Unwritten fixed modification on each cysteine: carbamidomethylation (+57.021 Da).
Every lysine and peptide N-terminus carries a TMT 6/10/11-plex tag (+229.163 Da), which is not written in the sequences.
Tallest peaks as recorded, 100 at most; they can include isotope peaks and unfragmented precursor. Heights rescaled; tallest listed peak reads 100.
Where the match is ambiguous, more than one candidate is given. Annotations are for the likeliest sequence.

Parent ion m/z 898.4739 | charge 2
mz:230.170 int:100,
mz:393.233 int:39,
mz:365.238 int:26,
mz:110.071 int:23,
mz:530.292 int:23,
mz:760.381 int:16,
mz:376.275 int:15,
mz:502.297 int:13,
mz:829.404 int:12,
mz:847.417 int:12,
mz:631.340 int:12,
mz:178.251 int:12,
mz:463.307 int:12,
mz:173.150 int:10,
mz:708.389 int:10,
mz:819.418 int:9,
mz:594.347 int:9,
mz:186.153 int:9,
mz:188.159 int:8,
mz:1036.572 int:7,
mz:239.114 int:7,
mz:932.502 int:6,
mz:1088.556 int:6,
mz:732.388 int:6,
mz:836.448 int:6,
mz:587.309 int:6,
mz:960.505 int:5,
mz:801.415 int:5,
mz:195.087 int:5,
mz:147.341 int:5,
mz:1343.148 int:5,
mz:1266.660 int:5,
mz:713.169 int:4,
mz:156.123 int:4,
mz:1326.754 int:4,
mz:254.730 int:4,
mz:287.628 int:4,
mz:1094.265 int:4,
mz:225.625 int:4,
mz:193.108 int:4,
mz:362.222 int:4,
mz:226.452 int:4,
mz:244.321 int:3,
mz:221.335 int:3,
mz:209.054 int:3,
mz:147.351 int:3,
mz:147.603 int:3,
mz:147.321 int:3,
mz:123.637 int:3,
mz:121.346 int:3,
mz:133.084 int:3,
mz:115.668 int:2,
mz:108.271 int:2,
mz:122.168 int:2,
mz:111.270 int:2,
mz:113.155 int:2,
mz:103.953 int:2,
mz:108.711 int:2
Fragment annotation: 376.275 [y1], 463.307 [y2], 594.347 [y3], 708.389 [y4], 836.448 [y5], 1036.572 [y7], 1266.660 [y9], 393.233 [b1], 530.292 [b2], 631.340 [b3], 760.381 [b4], 847.417 [b5], 960.505 [b6], 1088.556 [b7], 819.418 [y5-NH3], 932.502 [y6-NH3], 829.404 [b5-H2O], 365.238 [a1], 502.297 [a2], 732.388 [a4], 239.114 [HT internal], 110.071 [imm H], 230.170 [cleaved tag]
Peptide: YHTESLQNMSK
Probability: 0.99
Modified residues: only the fixed ones
Formula: C72[13C]8H128N18[15N]2O24S
Calculated monoisotopic mass: 1794.9340 Da
Explained intensity: 72%
Bond coverage: 10 of 10
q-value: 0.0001
Source protein: Protein HEXIM1 (HEXIM1, O94992)

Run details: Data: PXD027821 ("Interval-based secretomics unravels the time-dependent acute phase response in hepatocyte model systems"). This one is from Homo sapiens. The study measures time-resolved protein secretion of the hepatocyte cell lines HepG2 and HepaRG after acute-phase stimulation with IL1b or IL6, using short serum-free collection windows over several days. It also tests ADAM and matrix metalloprotease inhibitors, such as TAPI-0, for their effect on cell surface shedding. Samples were multiplexed with TMT labels. Sample details: material: secretome (cell culture supernatant). Digestion: trypsin. Spectra were acquired on Q Exactive.